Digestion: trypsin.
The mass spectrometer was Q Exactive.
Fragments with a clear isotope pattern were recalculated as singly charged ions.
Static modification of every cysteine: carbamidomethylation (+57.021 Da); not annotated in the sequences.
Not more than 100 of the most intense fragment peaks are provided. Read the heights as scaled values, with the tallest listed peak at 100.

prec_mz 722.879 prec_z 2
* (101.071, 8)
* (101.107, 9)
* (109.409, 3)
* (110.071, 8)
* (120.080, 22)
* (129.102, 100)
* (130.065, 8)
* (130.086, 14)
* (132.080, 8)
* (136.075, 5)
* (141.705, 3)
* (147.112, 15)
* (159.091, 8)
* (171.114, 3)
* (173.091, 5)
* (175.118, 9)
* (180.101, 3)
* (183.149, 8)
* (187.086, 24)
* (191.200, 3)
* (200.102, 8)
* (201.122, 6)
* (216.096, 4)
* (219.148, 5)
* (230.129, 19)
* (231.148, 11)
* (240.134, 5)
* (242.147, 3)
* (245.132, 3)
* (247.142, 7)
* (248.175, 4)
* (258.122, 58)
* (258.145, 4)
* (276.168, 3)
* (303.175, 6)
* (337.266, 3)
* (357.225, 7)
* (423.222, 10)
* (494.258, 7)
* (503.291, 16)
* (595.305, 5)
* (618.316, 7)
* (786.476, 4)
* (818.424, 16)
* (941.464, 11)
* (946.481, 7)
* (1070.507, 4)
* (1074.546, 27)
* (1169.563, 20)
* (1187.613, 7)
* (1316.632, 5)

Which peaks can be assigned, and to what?
129.102	y1-H2O
120.080	Imm-F
1169.563	y10
147.112	y1
130.086	y1-NH3
941.464	y8
423.222	y3
101.107	a1
101.071	Imm-Q
494.258	y4
357.225	b3-H2O
1316.632	y11
595.305	y5
258.145	y2-H2O
1070.507	y9
248.175	a2
276.168	b2

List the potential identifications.
KFVEAQFTAFEK (near certain, 99%)

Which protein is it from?
glucan 1,3-beta-glucosidase (DASC09_005440, A0AAV5QES0, Saccharomycopsis crataegensis), residues 499 to 510.

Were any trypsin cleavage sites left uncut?
missed=1; after K1.